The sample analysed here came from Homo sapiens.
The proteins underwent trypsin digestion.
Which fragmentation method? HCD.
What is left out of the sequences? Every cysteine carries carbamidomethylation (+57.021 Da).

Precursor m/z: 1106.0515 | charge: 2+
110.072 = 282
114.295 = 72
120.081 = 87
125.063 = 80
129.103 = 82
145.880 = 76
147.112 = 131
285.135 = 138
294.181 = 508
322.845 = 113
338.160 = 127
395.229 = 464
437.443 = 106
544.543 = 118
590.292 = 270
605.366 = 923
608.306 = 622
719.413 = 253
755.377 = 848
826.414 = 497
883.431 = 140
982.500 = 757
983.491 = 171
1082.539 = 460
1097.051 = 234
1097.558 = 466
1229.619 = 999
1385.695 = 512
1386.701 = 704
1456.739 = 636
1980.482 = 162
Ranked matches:
1. EVLEHFAGVFTMMNPLTFK | very high
PTMs: none; Monoisotopic mass: 2210.0904 Da; Matched intensity: 92%; Cleavages seen: 11 of 18; Protein's organism: Homo sapiens; Neutral mass: 2210.088 Da; Residues the ladder does not order: E1-H5, T11-M13, P15-L16
Peak assignments:
1229.619 → y(10)+
605.366 → y(5)+
755.377 → b(6)+
982.500 → b(9)+
1386.701 → y(12)+ M+1
1456.739 → y(13)+
608.306 → b(5)+
1385.695 → y(12)+
294.181 → y(2)+
826.414 → b(7)+
1097.558 → parent-H2O++ M+1
395.229 → y(3)+
1082.539 → y(9)+
110.072 → imm H
590.292 → b(5)-H2O+
719.413 → y(6)+
1097.051 → parent-H2O++
983.491 → y(17)-NH3++
883.431 → b(8)+
285.135 → int. HF
147.112 → y(1)+
120.081 → imm F
129.103 → y(1)-H2O+